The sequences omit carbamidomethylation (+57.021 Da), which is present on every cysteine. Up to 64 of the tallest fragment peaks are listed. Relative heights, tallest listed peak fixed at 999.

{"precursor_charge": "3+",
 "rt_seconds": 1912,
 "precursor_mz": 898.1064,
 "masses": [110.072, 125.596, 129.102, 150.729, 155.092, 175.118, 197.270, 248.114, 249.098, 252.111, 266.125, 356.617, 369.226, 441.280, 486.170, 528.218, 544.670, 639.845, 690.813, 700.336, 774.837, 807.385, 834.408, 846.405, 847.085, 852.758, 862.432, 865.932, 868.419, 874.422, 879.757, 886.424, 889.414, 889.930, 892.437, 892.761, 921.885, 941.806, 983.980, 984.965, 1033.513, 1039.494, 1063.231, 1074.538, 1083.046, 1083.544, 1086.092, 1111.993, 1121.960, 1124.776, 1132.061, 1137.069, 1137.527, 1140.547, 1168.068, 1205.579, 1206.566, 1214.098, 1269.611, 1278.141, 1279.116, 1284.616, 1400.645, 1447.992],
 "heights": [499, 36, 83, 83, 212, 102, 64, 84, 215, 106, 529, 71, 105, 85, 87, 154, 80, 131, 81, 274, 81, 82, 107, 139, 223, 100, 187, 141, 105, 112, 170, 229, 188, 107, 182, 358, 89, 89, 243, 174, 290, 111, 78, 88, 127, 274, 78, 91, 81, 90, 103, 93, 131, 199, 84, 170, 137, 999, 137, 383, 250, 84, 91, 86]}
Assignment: HQFDVVNESTGEAFRLHHVEANR (90%)
Modifications: none
Chemical formula: C116H174N38O37
Theoretical neutral mass: 2691.2902 Da
Precursor mass error: +2.7 ppm
Intensity explained: 49%
Precursor neutral mass: 2691.297 Da
Assignments: {"1214.10": "y21^2", "266.13": "b2", "110.07": "immonium H", "1278.14": "y22^2", "1033.51": "y18^2", "1083.54": "y19^2 13C", "983.98": "y17^2", "249.10": "b2-NH3", "1140.55": "y20^2", "862.43": "y7", "892.44": "p-NH3^3", "1205.58": "y21-NH3^2", "528.22": "b4", "1269.61": "y22-NH3^2", "639.85": "y10^2", "1083.05": "y19^2", "1132.06": "y20-NH3^2", "175.12": "y1", "1074.54": "y19-NH3^2", "248.11": "b2-H2O"}

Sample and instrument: Experimental condition: run type: standard. Ion dissociation was performed by HCD. The sample consists of synthetic peptides.